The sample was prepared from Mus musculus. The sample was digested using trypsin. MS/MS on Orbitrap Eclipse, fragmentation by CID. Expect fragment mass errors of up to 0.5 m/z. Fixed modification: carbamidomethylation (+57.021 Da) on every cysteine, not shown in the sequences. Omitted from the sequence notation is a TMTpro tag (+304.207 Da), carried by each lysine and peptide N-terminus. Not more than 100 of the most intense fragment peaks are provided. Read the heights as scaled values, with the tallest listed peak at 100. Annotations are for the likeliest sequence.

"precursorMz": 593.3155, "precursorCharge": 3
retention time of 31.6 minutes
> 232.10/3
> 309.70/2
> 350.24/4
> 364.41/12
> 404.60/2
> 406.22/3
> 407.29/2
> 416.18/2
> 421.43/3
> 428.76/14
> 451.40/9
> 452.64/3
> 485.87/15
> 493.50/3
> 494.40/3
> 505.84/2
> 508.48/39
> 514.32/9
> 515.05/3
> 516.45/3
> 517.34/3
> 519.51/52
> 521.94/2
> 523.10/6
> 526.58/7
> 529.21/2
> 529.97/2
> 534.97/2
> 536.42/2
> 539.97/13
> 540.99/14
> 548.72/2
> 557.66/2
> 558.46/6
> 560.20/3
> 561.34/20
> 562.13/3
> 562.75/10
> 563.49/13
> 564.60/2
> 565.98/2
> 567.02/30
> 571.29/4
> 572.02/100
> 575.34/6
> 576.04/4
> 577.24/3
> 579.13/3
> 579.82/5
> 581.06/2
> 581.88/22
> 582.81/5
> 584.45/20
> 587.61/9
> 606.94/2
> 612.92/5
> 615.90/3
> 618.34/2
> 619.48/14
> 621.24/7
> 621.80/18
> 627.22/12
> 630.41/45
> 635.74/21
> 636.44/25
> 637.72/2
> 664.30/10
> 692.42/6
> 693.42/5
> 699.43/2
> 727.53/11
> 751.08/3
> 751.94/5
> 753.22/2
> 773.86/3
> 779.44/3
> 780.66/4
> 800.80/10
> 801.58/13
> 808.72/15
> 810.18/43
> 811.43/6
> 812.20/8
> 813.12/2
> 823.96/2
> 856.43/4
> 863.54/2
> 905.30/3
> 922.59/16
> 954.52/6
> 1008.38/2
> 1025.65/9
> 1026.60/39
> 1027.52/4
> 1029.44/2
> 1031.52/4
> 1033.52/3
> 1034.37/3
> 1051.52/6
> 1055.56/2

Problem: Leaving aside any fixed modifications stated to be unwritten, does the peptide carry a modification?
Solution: Nope.

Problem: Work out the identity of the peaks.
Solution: 451.40: y1, 508.48: y2, 922.59: y6, 526.58: y7 2+, 630.41: y9 2+, 519.51: b2, 727.53: b4, 364.41: b4 2+, 428.76: b5 2+, 485.87: b6 2+, 514.32: b7 2+, 572.02: b8 2+, 635.74: b9 2+, 664.30: b10 2+, 619.48: y3-NH3, 587.61: parent-H2O 3+

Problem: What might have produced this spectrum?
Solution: VDAHENGDQGK, probability 99%

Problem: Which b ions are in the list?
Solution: b2, b4, b5, b6, b7, b8, b9 and b10.